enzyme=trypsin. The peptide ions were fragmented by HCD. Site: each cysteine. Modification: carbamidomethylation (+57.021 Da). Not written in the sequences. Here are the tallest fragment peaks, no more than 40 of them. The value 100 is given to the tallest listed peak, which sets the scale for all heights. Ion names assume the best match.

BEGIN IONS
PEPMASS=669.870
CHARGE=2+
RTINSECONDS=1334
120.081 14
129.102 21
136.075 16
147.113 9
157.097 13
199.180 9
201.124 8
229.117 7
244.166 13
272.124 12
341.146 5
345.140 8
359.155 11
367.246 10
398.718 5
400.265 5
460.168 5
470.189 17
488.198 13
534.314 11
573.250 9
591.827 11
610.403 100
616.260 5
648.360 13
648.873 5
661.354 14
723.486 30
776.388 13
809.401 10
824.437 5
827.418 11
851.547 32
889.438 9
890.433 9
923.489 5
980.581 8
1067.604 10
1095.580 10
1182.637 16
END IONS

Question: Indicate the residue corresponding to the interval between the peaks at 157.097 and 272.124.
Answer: Peak-to-peak difference 115.027; matches aspartate (D), residue mass 115.027.

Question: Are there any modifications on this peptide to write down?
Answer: Yes (carbamylation on the N-terminus).

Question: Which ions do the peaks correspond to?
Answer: 147.113 y1 +K; 244.166 y2 +P; 400.265 y3 +R; 610.403 y5 +PL; 723.486 y6 +L; 851.547 y7 +Q; 980.581 y8 +E; 534.314 y9 2+ +S; 1182.637 y10 +D; 591.827 y10 2+; 157.097 b1 +[Carbamyl]-L; 272.124 b2 +D; 359.155 b3 +S; 488.198 b4 +E; 616.260 b5 +Q; 1095.580 b9; 341.146 b3-H2O; 470.189 b4-H2O; 129.102 a1; 661.354 parent-NH3 2+; 345.140 int. SEQ; 367.246 int. PLR; 460.168 int. DSEQ

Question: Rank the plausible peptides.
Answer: [Carbamyl]-LDSEQLPLRPK, very high, 99%